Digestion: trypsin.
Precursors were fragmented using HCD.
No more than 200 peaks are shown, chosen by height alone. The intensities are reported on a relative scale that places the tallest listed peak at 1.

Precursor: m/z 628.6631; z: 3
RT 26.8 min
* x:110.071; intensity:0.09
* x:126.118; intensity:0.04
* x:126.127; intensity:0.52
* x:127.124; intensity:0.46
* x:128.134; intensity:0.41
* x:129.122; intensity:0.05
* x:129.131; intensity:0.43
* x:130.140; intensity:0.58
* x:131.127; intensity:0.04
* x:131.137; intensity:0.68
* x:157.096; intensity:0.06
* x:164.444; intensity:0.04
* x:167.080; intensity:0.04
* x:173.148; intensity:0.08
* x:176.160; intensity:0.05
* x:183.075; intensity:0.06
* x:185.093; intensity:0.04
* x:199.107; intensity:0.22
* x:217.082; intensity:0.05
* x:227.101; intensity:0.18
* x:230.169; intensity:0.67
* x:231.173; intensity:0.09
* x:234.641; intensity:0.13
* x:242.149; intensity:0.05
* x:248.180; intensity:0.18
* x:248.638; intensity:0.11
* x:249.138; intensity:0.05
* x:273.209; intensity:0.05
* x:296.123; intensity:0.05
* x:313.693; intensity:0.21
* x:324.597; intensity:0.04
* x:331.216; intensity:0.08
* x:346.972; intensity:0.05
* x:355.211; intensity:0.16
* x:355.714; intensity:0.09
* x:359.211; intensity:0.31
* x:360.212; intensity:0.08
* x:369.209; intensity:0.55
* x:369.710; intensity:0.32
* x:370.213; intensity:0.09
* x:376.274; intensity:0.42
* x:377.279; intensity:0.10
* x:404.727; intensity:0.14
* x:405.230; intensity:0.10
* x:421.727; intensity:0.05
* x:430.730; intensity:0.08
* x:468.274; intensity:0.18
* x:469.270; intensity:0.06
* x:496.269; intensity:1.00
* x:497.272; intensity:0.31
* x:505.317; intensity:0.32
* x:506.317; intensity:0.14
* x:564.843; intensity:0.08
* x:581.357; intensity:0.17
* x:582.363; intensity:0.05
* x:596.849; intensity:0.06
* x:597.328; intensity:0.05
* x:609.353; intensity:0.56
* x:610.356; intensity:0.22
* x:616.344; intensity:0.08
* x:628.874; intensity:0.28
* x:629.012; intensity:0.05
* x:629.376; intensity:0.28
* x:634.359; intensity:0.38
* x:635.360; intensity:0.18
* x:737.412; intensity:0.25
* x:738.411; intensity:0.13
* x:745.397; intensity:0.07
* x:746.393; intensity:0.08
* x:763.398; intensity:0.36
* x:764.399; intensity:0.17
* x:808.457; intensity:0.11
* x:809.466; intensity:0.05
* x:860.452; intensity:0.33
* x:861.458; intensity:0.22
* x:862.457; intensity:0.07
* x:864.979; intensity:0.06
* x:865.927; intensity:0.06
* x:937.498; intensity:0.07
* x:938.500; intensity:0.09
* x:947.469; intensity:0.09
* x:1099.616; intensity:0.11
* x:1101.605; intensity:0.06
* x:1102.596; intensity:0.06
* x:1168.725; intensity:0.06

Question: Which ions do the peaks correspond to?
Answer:
  376.274 y1+
  505.317 y2+
  634.359 y3+
  763.398 y4+
  860.452 y5+
  430.730 y5++
  359.211 b1+
  496.269 b2+
  248.638 b2++
  609.353 b3+
  737.412 b4+
  369.209 b4++
  404.727 b5++
  937.498 b6+
  616.344 y3-H2O+
  421.727 y5-H2O++
  331.216 a1+
  468.274 a2+
  581.357 a3+
  157.096 internal-SP-CO
  167.080 internal-SP-H2O
  185.093 internal-SP
  199.107 internal-PE-CO
  217.082 internal-ES
  227.101 internal-PE
  242.149 internal-LQ
  110.071 imm H
  230.169 tag ion
  126.118 tag reporter
  126.127 tag reporter
  127.124 tag reporter
  128.134 tag reporter
  129.131 tag reporter
  130.140 tag reporter
  131.137 tag reporter
  231.173 tag ion M+1
  249.138 b2++ M+1
  360.212 b1+ M+1
  369.710 b4++ M+1
  370.213 b4++ M+2
  377.279 y1+ M+1
  405.230 b5++ M+1
  497.272 b2+ M+1
  506.317 y2+ M+1
  582.363 a3+ M+1
  610.356 b3+ M+1
  635.360 y3+ M+1
  738.411 b4+ M+1
  764.399 y4+ M+1
  861.458 y5+ M+1
  862.457 y5+ M+2

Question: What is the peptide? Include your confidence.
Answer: [+229.1629]-EHLQAESPEEEK[+229.1629] 99%